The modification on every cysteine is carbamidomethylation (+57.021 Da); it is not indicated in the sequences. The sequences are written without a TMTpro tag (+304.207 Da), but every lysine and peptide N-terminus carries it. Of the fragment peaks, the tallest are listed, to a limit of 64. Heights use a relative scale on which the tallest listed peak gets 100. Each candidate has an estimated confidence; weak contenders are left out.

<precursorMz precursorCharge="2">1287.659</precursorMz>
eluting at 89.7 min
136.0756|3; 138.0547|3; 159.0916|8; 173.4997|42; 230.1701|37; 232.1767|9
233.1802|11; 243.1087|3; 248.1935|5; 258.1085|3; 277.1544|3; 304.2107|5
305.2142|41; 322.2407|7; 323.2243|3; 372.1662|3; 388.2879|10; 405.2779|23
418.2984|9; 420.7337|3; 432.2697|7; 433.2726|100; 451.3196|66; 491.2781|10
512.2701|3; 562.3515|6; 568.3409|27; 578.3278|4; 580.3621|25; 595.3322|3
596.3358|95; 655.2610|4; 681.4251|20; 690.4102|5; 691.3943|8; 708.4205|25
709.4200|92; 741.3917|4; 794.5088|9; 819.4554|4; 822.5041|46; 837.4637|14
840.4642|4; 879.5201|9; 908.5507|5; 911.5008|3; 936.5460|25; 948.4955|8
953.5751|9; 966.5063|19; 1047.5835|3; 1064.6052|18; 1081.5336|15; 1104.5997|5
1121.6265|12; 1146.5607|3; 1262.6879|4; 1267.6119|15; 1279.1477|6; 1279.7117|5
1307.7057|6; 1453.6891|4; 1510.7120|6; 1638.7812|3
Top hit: QYLLNQGWWDEEQEK
Certainty: 0.99
Calculated monoisotopic mass: 2573.3047 Da
Matched intensity: 79%
Bonds covered: 14 of 14
Protein: 2-oxoisovalerate dehydrogenase subunit alpha, mitochondrial (Bckdha, P11960)
Position in protein: 362-376
Taxon: Rattus norvegicus
Neutral mass: 2573.303 Da
Residues the ladder does not order: none
Fragment assignments: 136.0756 [immonium Y]; 159.0916 [immonium W]; 243.1087 [NQ internal]; 258.1085 [EQ internal]; 277.1544 [YL internal]; 305.2142 [tag ion]; 372.1662 [QGW internal]; 405.2779 [a1]; 433.2726 [b1]; 451.3196 [y1]; 562.3515 [y2-H2O]; 568.3409 [a2]; 578.3278 [b2-H2O]; 580.3621 [y2]; 596.3358 [b2]; 681.4251 [a3]; 690.4102 [y3-H2O]; 691.3943 [y3-NH3]; 708.4205 [y3]; 709.4200 [b3]; 794.5088 [a4]; 819.4554 [y4-H2O]; 822.5041 [b4]; 837.4637 [y4]; 908.5507 [a5]; 936.5460 [b5]; 948.4955 [y5-H2O]; 966.5063 [y5]; 1047.5835 [b6-NH3]; 1064.6052 [b6]; 1081.5336 [y6]; 1104.5997 [b7-NH3]; 1121.6265 [b7]; 1267.6119 [y7]; 1279.1477 [prec-NH3²⁺]; 1279.7117 [a8]; 1307.7057 [b8]; 1453.6891 [y8]; 1510.7120 [y9]; 1638.7812 [y10]

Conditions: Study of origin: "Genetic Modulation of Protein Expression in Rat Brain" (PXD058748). Origin (species): Rattus norvegicus. Experimental condition: material: whole brain. Digestion enzyme: trypsin. Fragmentation: HCD; instrument: Orbitrap Fusion.